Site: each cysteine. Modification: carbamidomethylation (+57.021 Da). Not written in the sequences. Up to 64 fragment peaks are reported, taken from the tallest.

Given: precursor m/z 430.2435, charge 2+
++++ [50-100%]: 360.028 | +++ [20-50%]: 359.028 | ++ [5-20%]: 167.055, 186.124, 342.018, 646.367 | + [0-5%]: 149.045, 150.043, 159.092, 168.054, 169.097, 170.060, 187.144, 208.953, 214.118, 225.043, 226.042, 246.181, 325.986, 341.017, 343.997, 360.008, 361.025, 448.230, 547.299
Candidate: NVVVSWR
Probability: 0.90
Other contenders: -
Mods: none
Intensity explained: 10%
Bond coverage: 3 of 6
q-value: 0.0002
Species: Phaffia rhodozyma
Observed mass: 858.472 Da
Residues the ladder does not order: N1-V2, S5-R7
Annotated peaks:
* 448.230 = y3+
* 547.299 = y4+
* 646.367 = y5+
* 214.118 = b2+
* 186.124 = a2+
* 159.092 = imm(W)

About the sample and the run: The analysed material came from Phaffia rhodozyma. Sample conditions: strain: CBS 6938; material: cells; time: 12 h culture; extract: K-ε-GG ubiquitin remnant peptide enrichment. Enzyme: trypsin. Tandem mass spectra were obtained on Q Exactive HF-X by means of HCD fragmentation.